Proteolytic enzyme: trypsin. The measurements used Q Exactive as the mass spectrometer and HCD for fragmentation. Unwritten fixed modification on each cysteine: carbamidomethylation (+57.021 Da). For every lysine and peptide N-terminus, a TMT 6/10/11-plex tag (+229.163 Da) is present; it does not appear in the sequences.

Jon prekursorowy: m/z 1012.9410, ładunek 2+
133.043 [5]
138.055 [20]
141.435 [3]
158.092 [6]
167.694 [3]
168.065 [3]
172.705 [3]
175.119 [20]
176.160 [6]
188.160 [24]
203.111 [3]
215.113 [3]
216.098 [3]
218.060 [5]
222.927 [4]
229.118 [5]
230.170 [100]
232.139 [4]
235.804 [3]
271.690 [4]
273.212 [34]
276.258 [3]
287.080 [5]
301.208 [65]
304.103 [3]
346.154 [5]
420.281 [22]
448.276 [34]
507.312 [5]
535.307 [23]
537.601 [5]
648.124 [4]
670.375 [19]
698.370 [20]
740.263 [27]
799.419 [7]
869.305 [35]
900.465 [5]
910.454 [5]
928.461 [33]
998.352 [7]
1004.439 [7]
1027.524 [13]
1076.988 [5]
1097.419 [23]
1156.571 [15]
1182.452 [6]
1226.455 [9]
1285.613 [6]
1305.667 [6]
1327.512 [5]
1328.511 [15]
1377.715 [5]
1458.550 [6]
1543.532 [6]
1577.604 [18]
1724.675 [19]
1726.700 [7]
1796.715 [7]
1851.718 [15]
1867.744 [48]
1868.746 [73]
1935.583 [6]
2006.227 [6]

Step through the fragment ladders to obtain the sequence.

With m/z 1012.9410 and charge 2+, the precursor has a neutral mass of 2023.867 Da.

Starting from water plus a proton (19.018), the y series reads from the C-terminus:
y1 175.119: +156.101 = R
y2 232.139: +57.020 = G
y? 740.263: +508.124 = residues left unassigned
y? 869.305: +129.042 = E
y? 998.352: +129.047 = E
y? 1097.419: +99.067 = V
y? 1226.455: +129.036 = E
y? 1327.512: +101.057 = T
y? 1577.604: +250.092 = tentatively S + Y, order unknown
y? 1724.675: +147.071 = F
From the last y ion up to MH+: 300.20 = A with the terminal +229.16

From the N-terminus, the b series, with one proton (1.007) as its origin:
b1 301.208: +300.201 = A with the terminal +229.16
b2 448.276: +147.068 = F
b3 535.307: +87.031 = S
b4 698.370: +163.063 = Y
b5 799.419: +101.049 = T
b6 928.461: +129.042 = E
b7 1027.524: +99.063 = V
b8 1156.571: +129.047 = E
b9 1285.613: +129.042 = E

Together the steps give AFSYTEVEE<508.124>GR, with each open stretch written as its mass.

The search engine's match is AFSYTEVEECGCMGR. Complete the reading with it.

The gap of 508.124 is C[Carbamidomethyl]GC[Carbamidomethyl]M, calculated 508.123.
The peptide's calculated mass is 2023.864 Da.

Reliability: 0.99
Peaks accounted for:
- 133.043: immonium C(cam)
- 158.092: y_1-NH3
- 175.119: y_1
- 215.113: y_2-NH3
- 218.060: CG internal
- 229.118: EV internal
- 230.170: cleaved tag
- 232.139: y_2
- 273.212: a_1
- 301.208: b_1
- 346.154: y_3-NH3
- 420.281: a_2
- 448.276: b_2
- 507.312: a_3
- 535.307: b_3
- 670.375: a_4
- 698.370: b_4
- 740.263: y_6
- 799.419: b_5
- 869.305: y_7
- 900.465: a_6
- 910.454: b_6-H2O
- 928.461: b_6
- 998.352: y_8
- 1027.524: b_7
- 1097.419: y_9
- 1156.571: b_8
- 1226.455: y_10
- 1285.613: b_9
- 1327.512: y_11
- 1577.604: y_13
- 1724.675: y_14